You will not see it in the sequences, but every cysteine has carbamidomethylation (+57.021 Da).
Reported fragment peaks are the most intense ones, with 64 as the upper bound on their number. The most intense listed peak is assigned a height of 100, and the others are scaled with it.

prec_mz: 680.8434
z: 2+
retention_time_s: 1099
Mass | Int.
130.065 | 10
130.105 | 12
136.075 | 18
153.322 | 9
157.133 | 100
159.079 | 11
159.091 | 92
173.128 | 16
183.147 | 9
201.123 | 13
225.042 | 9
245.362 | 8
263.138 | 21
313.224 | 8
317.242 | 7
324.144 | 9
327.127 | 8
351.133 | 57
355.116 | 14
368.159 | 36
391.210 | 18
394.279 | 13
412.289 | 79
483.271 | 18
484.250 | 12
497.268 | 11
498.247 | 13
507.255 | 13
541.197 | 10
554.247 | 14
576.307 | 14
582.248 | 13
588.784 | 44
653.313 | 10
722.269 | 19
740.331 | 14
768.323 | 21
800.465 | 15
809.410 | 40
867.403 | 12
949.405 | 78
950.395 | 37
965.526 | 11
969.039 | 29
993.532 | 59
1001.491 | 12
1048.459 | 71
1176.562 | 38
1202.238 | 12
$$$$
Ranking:
- AIKVNLCGHWY [0.99]
Mods: only the fixed ones
Chemical formula: C63H93N17O15S
Bonds covered: 5 of 10
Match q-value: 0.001
Precursor neutral mass: 1359.672 Da
Order not fixed by the main ion series: A1-I2, N5-L6, C7-H9, W10-Y11
Labelled peaks:
ion	m/z
a2	157.133
immonium W	159.091
b4	412.289
y7	949.405
y8	1048.459
b9	993.532
y9 2+	588.784
y9	1176.562
y2	368.159
y5	722.269
immonium Y	136.075
internal CGH	355.116
b4-H2O	394.279
b9 2+	497.268
internal CGHW	541.197
internal HW	324.144
b3	313.224

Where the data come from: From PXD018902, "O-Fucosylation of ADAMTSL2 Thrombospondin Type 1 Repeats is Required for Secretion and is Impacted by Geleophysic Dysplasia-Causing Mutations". The sample material stems from Mus musculus. Ni-NTA-purified ADAMTSL2-Myc-6xHis denatured in urea, reduced with TCEP, alkylated with iodoacetamide, digested with trypsin or chymotrypsin, ZipTip desalted; nano-LC C18 30 min gradient, Q Exactive positive mode, top-10 HCD data-dependent MS/MS. Recorded for this sample: strain: HEK293T (expression host); material: purified recombinant ADAMTSL2-Myc-6xHis protein. For digestion, chymotrypsin was used. Spectra were recorded on Q Exactive using HCD fragmentation.